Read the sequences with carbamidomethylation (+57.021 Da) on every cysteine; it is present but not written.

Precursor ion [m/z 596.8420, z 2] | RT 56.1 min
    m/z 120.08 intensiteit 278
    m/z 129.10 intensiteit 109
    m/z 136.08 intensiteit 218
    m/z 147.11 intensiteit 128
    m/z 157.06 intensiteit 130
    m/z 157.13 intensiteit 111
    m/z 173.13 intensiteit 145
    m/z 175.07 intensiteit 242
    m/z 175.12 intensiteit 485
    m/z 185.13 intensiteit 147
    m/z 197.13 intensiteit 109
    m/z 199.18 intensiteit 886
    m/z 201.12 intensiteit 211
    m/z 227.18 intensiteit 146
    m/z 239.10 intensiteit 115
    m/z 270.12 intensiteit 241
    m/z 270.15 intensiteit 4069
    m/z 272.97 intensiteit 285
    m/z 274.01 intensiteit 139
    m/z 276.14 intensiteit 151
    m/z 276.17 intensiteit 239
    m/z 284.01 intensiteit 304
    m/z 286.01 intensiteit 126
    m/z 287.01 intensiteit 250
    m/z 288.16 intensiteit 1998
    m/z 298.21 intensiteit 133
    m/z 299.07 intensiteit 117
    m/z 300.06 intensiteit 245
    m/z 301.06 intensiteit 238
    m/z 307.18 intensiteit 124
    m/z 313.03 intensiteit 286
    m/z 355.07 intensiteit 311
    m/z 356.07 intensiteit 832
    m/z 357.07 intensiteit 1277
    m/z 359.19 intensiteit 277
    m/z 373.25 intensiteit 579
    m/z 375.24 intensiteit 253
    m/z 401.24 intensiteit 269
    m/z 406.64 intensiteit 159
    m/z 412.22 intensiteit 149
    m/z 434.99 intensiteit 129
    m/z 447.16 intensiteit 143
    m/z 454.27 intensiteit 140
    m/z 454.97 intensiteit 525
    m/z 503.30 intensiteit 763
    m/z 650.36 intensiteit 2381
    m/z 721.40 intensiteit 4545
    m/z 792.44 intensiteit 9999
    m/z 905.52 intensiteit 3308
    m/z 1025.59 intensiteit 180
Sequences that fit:
1. SSLIAAFQVTR, high, 99%
Modifications: none | Calculated monoisotopic mass: 1191.6612 Da | Error: +6.9 ppm | Bond coverage: 9 of 10 | Taxon: Homo sapiens
Annotated peaks: 120.08 = immonium F; 157.06 = b2-H2O; 157.13 = IA-CO internal; 173.13 = SL-CO internal; 175.07 = b2; 175.12 = y1; 185.13 = IA internal; 199.18 = LI-CO internal; 201.12 = SL internal; 227.18 = LI internal; 270.15 = b3-H2O; 276.14 = FQ internal; 276.17 = y2; 288.16 = b3; 298.21 = LIA internal; 373.25 = a4; 375.24 = y3; 401.24 = b4; 454.27 = b5-H2O; 503.30 = y4; 650.36 = y5; 721.40 = y6; 792.44 = y7; 905.52 = y8

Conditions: The sample under study is from Homo sapiens. Fragmentation was carried out by HCD.